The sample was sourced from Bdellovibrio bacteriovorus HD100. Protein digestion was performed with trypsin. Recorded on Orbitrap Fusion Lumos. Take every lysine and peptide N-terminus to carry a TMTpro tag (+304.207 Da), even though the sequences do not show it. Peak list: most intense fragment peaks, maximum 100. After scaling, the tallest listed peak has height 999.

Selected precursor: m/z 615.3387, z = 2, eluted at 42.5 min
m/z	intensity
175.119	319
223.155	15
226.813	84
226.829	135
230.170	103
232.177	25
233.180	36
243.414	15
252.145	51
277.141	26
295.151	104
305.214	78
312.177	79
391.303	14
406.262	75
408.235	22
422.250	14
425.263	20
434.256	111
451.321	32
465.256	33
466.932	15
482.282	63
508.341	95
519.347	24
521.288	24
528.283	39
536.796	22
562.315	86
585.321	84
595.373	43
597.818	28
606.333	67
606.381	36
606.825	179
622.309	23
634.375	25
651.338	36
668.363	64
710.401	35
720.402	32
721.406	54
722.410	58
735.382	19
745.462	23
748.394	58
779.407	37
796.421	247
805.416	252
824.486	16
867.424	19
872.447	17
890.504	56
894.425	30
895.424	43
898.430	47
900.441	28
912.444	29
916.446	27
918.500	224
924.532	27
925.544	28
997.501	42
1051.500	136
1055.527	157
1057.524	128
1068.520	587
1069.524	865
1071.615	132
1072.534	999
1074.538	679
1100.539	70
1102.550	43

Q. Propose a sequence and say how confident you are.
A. EQWGIHR (confidence 99%)

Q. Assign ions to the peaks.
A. 175.119 is y1 | 295.151 is y2-NH3 | 305.214 is cleaved tag | 312.177 is y2 | 406.262 is a1 | 408.235 is y3-NH3 | 425.263 is y3 | 434.256 is b1 | 465.256 is y4-NH3 | 482.282 is y4 | 528.283 is b6++ | 562.315 is b2 | 606.333 is prec-H2O++ | 606.825 is prec-NH3++ | 651.338 is y5-NH3 | 668.363 is y5 | 720.402 is a3 | 748.394 is b3 | 796.421 is y6 | 805.416 is b4 | 890.504 is a5 | 918.500 is b5

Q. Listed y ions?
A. y1, y2, y3, y4, y5 and y6.